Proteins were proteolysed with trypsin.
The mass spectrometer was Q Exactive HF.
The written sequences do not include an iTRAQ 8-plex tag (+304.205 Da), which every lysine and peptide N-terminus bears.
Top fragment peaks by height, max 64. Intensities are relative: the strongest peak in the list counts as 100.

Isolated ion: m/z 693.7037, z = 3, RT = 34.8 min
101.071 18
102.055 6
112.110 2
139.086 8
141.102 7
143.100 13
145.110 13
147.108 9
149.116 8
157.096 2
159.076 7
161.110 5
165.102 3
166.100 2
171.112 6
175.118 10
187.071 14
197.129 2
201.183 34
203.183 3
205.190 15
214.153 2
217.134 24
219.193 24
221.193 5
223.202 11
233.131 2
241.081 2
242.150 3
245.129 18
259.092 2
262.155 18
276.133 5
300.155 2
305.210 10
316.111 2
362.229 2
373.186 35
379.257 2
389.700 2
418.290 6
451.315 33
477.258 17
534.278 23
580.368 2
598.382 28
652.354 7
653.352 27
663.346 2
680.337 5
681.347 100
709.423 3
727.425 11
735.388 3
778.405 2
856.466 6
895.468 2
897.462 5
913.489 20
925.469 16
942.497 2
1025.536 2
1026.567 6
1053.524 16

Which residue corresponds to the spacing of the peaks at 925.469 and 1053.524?
It works out to 128.055, which fits glutamine (Q) (residue mass 128.059).

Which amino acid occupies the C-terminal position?
Lysine (K)

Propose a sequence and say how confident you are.
1) GDGFPFQLGEEFK (99%)

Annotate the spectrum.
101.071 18 Imm-Q
102.055 6 Imm-E
112.110 2 none
139.086 8 none
141.102 7 none
143.100 13 none
145.110 13 none
147.108 9 none
149.116 8 none
157.096 2 none
159.076 7 internal-GE-CO
161.110 5 none
165.102 3 none
166.100 2 none
171.112 6 internal-LG
175.118 10 none
187.071 14 internal-GE
197.129 2 none
201.183 34 none
203.183 3 none
205.190 15 none
214.153 2 internal-QL-CO
217.134 24 internal-FP-CO
219.193 24 none
221.193 5 none
223.202 11 none
233.131 2 none
241.081 2 internal-EE-H2O
242.150 3 internal-QL
245.129 18 internal-FP
259.092 2 internal-EE
262.155 18 none
276.133 5 internal-FQ
300.155 2 internal-LGE
305.210 10 cleaved tag
316.111 2 internal-GEE
362.229 2 b1
373.186 35 internal-PFQ
379.257 2 none
389.700 2 none
418.290 6 none
451.315 33 y1
477.258 17 b2
534.278 23 b3
580.368 2 none
598.382 28 y2
652.354 7 none
653.352 27 a4
663.346 2 none
680.337 5 none
681.347 100 b4
709.423 3 none
727.425 11 y3
735.388 3 none
778.405 2 b5
856.466 6 y4
895.468 2 none
897.462 5 none
913.489 20 y5
925.469 16 b6
942.497 2 none
1025.536 2 a7
1026.567 6 y6
1053.524 16 b7

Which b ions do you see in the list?
b1, b2, b3, b4, b5, b6 and b7.

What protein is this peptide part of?
Galectin (A0A3Q1G6L8), residues 71 to 83.

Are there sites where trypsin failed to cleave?
No site was missed.

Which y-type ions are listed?
y1, y2, y3, y4, y5 and y6.